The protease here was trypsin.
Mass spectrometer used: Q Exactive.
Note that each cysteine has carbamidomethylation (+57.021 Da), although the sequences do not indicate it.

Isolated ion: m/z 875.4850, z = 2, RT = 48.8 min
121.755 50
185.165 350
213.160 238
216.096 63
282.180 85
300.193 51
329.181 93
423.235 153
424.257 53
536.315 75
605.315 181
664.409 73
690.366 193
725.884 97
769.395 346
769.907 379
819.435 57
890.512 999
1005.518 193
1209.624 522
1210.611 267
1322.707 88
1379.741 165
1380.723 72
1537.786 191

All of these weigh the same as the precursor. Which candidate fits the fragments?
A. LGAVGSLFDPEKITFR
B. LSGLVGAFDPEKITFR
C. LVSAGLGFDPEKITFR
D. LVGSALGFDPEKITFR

C
Ion types: b and y; matched: 5 for A, 7 for B, 15 for C and 11 for D.

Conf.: confident
Peak identities: 185.165 = a2, 213.160 = b2, 216.096 = int(SAG), 282.180 = b3-H2O, 300.193 = b3, 329.181 = int(SAGL), 423.235 = y3, 536.315 = y4, 605.315 = y10²⁺, 664.409 = y5, 690.366 = y12²⁺, 725.884 = y13²⁺, 769.395 = y14²⁺, 890.512 = y7, 1005.518 = y8, 1209.624 = y10, 1322.707 = y11, 1379.741 = y12, 1537.786 = y14